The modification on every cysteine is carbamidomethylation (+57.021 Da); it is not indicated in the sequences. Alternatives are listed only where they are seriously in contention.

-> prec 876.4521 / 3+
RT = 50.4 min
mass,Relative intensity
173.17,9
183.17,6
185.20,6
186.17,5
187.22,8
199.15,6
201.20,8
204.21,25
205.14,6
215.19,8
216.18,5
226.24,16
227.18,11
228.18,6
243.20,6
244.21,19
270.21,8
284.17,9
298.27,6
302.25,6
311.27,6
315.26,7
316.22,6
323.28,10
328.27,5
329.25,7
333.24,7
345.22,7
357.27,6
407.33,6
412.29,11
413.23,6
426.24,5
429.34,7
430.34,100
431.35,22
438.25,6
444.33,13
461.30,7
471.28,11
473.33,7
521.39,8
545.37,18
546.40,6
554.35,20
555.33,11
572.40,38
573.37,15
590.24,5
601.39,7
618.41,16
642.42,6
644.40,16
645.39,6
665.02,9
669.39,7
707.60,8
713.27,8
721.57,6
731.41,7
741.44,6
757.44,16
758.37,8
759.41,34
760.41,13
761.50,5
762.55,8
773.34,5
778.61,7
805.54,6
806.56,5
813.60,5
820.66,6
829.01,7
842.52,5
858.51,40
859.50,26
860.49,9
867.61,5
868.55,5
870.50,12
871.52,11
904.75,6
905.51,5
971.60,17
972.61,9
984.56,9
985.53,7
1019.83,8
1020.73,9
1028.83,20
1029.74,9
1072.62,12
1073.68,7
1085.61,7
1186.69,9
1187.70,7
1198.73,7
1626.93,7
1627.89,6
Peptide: VTDKQPPKDFGDLNTLVDVDPEGK
Reliability: high, 99%
Close rivals: none
Mods: none | Explained intensity: 57% | Bond coverage: 16 of 23 | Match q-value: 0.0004 | Neutral mass: 2626.334 Da | Order not shown by the fragments: V1-T2, D3-K4, P7-K8, D9-D12, G23-K24
Assigned peaks:
y2	204.21
y3	333.24
y4	430.34
y5	545.37
y6	644.40
y7	759.41
y8	858.51
y9	971.60
y10	1072.62
y11	1186.69
y16++	867.61
y19++	1028.83
b2	201.20
b4	444.33
b5	572.40
b6	669.39
b12++	665.02
b13++	721.57
b14++	778.61
b15++	829.01
y2-NH3	187.22
y3-H2O	315.26
y4-H2O	412.29
y7-H2O	741.44
y19-H2O++	1019.83
b2-H2O	183.17
b3-H2O	298.27
b4-H2O	426.24
b5-H2O	554.35
a2	173.17
prec-H2O+++	870.50
y4 13C	431.35
y5 13C	546.40
b5 13C	573.37
y6 13C	645.39
y7 13C	760.41
y8 13C	859.50
y9 13C	972.61
y10 13C	1073.68
y11 13C	1187.70

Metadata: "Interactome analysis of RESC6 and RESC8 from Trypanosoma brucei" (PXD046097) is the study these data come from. Species sampled: Trypanosoma brucei. Recorded for this sample: strain: procyclic form 29-13; material: mitochondrial extract; extract: streptavidin pulldown of biotinylated proteins; genotype: parental (no TurboID). Proteins were digested with trypsin. Data were collected with HCD fragmentation on Orbitrap Fusion Lumos. Fragment m/z values are accurate only to about 0.5.